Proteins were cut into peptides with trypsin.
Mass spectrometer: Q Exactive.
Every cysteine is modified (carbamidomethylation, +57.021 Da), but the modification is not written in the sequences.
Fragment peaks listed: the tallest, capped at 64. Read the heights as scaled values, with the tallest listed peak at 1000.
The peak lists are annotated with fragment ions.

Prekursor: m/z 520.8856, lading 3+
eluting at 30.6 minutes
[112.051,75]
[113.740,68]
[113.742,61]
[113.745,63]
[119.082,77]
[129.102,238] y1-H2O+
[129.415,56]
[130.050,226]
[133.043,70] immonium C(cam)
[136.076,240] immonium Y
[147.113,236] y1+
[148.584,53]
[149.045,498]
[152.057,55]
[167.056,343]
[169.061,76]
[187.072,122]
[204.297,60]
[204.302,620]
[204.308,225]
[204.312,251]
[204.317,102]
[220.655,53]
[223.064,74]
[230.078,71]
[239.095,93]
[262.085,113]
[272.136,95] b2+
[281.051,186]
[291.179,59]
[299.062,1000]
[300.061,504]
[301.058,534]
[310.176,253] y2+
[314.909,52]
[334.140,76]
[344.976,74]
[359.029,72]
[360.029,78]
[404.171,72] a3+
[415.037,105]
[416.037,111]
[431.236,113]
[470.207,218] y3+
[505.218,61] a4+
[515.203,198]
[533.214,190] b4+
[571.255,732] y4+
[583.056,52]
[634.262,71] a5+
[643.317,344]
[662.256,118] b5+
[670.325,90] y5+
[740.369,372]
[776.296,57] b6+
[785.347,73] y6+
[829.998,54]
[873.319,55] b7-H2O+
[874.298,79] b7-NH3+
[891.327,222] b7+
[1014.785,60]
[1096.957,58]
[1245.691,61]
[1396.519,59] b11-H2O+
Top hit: RDCTENDVTCYK
Chance of being right: 99%
Chemical formula: C61H97N19O25S2; Monoisotopic mass: 1559.6344 Da; Error: +0.3 ppm; Cleavages seen: 9 of 11; Residues the ladder does not order: R1-D2, C3-T4